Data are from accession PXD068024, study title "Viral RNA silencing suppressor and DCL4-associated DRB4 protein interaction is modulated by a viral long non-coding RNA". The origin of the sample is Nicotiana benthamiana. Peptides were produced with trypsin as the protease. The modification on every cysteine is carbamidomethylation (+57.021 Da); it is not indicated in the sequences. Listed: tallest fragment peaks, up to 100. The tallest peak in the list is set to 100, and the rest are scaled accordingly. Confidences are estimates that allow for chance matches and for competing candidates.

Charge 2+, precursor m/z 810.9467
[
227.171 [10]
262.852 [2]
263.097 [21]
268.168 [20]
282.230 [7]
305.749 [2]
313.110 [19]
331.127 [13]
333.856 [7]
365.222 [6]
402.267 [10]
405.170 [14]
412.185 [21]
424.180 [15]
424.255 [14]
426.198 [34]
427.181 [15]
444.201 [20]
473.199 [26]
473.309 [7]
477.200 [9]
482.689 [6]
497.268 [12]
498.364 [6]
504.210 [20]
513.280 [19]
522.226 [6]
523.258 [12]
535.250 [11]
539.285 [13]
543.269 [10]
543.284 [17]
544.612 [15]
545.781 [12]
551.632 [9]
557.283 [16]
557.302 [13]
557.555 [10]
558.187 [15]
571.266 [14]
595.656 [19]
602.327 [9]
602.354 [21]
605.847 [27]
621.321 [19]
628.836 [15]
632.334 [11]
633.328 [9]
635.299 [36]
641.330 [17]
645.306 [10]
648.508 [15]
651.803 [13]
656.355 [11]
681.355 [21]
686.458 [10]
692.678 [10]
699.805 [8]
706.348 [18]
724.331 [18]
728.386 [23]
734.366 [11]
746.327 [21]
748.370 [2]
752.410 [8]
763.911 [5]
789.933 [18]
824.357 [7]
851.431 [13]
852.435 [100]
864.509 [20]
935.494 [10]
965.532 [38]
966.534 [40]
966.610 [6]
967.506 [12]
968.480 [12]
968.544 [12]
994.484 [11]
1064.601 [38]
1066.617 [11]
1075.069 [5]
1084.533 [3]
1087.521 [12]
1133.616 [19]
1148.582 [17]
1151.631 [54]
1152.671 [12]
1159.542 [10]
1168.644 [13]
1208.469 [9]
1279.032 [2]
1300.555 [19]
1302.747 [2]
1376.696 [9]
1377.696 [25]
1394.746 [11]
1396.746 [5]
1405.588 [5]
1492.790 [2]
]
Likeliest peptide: LIENSVLSEYAAIAK
Est. probability: 99%
Cleavages seen: 8 of 14
Measured neutral mass: 1619.879 Da
Order taken from the database: S8-Y10, A12-K15
Fragment annotation: b2 = 227.171, internal-ENS = 331.127, y4 = 402.267, y5 = 473.309, b5-H2O = 539.285, b5 = 557.302, y12++ = 633.328, b6 = 656.355, b7-NH3 = 752.410, y8 = 852.435, y9 = 965.532, y9 13C = 966.534, b9-H2O = 967.506, b9-NH3 = 968.480, y10 = 1064.601, y11-H2O = 1133.616, b10 = 1148.582, y11 = 1151.631, y13-H2O = 1376.696, y13-NH3 = 1377.696